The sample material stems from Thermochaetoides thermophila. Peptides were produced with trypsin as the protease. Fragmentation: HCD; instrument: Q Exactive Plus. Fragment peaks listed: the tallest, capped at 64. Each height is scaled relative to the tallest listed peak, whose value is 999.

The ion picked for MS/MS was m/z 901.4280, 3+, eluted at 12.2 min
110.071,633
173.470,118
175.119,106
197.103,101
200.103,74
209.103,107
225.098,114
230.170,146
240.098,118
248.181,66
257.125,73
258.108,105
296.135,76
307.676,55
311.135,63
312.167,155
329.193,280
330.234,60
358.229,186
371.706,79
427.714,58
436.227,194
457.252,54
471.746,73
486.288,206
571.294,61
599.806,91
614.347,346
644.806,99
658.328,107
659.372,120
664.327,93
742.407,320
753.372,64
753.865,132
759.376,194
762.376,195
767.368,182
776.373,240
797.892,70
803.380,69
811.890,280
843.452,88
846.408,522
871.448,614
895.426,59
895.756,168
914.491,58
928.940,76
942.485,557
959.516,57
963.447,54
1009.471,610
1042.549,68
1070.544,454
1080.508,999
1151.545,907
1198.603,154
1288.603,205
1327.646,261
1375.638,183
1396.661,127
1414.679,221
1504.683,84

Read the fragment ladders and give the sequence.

The precursor has m/z 901.4280 and charge 3+, which gives a neutral mass of 2701.262 Da.

y series, reading in from the C-terminus, initial value water plus a proton (19.018):
y1 175.119: +156.101 = R
y3 329.193: +154.074 = tentatively G + P, order unknown
y4 457.252: +128.059 = Q
y5 571.294: +114.042 = N
y6 658.328: +87.034 = S
y7 759.376: +101.048 = T
y8 846.408: +87.032 = S
y9 1009.471: +163.063 = Y
y10 1080.508: +71.037 = A
y11 1151.545: +71.037 = A
y12 1288.603: +137.058 = H
y13 1375.638: +87.035 = S
y14 1504.683: +129.045 = E
Last y -> MH+ (whole peptide): 1197.59 = a gap, left open

b ions in order from the N-terminus, measured from a proton (1.007):
b1 358.229: +357.222 = Q with the terminal +229.16
b2 486.288: +128.059 = Q
b3 614.347: +128.059 = Q
b4 742.407: +128.060 = Q
b5 871.448: +129.041 = E
b6 942.485: +71.037 = A
b7 1070.544: +128.059 = Q
b8 1198.603: +128.059 = Q
b9 1327.646: +129.043 = E
b10 1414.679: +87.033 = S

From these steps alone: (+229.16)-QQQQEAQQESHAAYSTSNQ[154.074 Da]R.

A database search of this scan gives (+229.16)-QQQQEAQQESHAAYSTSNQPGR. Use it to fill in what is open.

154.074 = PG (calculated 154.074)
Its calculated mass is 2701.264 Da, and the precursor gives 2701.262.

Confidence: almost certain
Assigned peaks:
ion	m/z
y1	175.119
y3	329.193
y4	457.252
y5	571.294
y6	658.328
y7	759.376
y8	846.408
y9	1009.471
y10	1080.508
y11	1151.545
y12	1288.603
y12^2	644.806
y13	1375.638
y14	1504.683
b1	358.229
b2	486.288
b3	614.347
b4	742.407
b5	871.448
b6	942.485
b7	1070.544
b8	1198.603
b9	1327.646
b10	1414.679
b11^2	776.373
b12^2	811.890
b14^2	928.940
y3-NH3	312.167
b10-H2O	1396.661
b11-H2O^2	767.368
b12-NH3^2	803.380
b15-H2O^2	963.447
a1	330.234
a5	843.452
a6	914.491
a7	1042.549
p-H2O^3	895.426
p-NH3^3	895.756
internal SH-CO	197.103
internal AQ	200.103
internal HA	209.103
internal SH	225.098
internal QE-H2O	240.098
internal QQ	257.125
internal QE	258.108
internal SHA	296.135
immonium H	110.071
tag ion	230.170